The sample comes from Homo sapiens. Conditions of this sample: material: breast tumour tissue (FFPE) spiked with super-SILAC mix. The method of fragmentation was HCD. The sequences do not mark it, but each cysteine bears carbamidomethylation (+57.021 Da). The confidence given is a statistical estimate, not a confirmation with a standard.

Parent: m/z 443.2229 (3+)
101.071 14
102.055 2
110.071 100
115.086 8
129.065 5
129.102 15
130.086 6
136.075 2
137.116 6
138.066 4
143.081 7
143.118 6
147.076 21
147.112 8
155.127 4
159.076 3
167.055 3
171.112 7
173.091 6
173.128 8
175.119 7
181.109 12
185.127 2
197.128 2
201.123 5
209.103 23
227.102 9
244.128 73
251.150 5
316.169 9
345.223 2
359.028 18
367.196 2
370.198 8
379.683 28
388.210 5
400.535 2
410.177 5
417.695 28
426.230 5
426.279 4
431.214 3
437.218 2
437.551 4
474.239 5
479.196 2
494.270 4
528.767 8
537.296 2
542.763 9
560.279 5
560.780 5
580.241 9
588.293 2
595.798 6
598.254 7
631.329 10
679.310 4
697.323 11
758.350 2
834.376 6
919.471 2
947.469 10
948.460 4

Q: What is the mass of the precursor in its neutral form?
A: Neutral mass: 1326.647 Da; formula: (m/z − 1.00728) × 3.

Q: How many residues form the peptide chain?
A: Its length is 13 residues.

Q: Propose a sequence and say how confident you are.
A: HASGGSTVHIHPQ - confident

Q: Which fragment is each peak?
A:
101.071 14 imm Q
102.055 2 none
110.071 100 imm H
115.086 8 none
129.065 5 y(1)-H2O
129.102 15 none
130.086 6 none
136.075 2 none
137.116 6 none
138.066 4 none
143.081 7 none
143.118 6 none
147.076 21 y(1)
147.112 8 none
155.127 4 none
159.076 3 AS internal
167.055 3 none
171.112 7 none
173.091 6 none
173.128 8 TV-CO internal
175.119 7 none
181.109 12 a(2)
185.127 2 none
197.128 2 none
201.123 5 TV internal
209.103 23 b(2)
227.102 9 y(2)-NH3
244.128 73 y(2)
251.150 5 HI internal
316.169 9 y(5)²⁺
345.223 2 none
359.028 18 none
367.196 2 none
370.198 8 none
379.683 28 none
388.210 5 HIH internal
400.535 2 none
410.177 5 b(5)
417.695 28 b(9)²⁺
426.230 5 none
426.279 4 none
431.214 3 none
437.218 2 precursor-H2O³⁺
437.551 4 none
474.239 5 b(10)²⁺
479.196 2 b(6)-H2O
494.270 4 y(4)
528.767 8 none
537.296 2 none
542.763 9 b(11)²⁺
560.279 5 y(11)²⁺
560.780 5 y(11)²⁺ isotope
580.241 9 b(7)-H2O
588.293 2 none
595.798 6 y(12)²⁺
598.254 7 b(7)
631.329 10 y(5)
679.310 4 b(8)-H2O
697.323 11 b(8)
758.350 2 none
834.376 6 b(9)
919.471 2 a(10)
947.469 10 b(10)
948.460 4 none